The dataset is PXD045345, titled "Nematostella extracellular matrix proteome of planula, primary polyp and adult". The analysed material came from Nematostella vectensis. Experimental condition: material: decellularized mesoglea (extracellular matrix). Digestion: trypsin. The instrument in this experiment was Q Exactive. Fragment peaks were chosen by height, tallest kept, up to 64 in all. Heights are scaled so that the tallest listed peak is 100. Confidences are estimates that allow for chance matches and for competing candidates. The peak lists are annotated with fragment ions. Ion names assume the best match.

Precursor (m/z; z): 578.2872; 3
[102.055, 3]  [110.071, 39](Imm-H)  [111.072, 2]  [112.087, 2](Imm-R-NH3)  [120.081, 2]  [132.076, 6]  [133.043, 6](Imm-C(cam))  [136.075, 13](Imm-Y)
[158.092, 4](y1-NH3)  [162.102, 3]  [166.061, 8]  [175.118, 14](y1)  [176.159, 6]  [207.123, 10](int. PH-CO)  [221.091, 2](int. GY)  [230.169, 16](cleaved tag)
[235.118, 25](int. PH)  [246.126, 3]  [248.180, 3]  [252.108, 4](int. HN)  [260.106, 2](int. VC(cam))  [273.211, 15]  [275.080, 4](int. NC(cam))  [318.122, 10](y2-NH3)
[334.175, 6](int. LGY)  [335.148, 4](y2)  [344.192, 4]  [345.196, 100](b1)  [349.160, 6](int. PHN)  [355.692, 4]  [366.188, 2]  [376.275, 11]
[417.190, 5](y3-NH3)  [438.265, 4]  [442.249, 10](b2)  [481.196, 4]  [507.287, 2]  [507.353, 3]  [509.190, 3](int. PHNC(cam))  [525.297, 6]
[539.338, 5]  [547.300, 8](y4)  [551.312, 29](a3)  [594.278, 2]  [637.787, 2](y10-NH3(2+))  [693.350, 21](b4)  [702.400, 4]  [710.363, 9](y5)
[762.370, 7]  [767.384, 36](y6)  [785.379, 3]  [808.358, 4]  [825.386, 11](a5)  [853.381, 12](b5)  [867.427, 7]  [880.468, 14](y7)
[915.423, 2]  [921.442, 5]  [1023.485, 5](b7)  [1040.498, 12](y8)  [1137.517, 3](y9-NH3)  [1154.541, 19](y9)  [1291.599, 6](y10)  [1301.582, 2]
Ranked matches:
- (tmt)-DPHNC(cam)LGYIVC(cam)R	99%
Calculated monoisotopic mass: 1731.8388 Da
Error: +0.6 ppm
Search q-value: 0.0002
Source protein: Chitin-binding type-2 domain-containing protein (NEMVEDRAFT_v1g180912, A7RQV4)
Location: 404-415
Precursor neutral mass: 1731.840 Da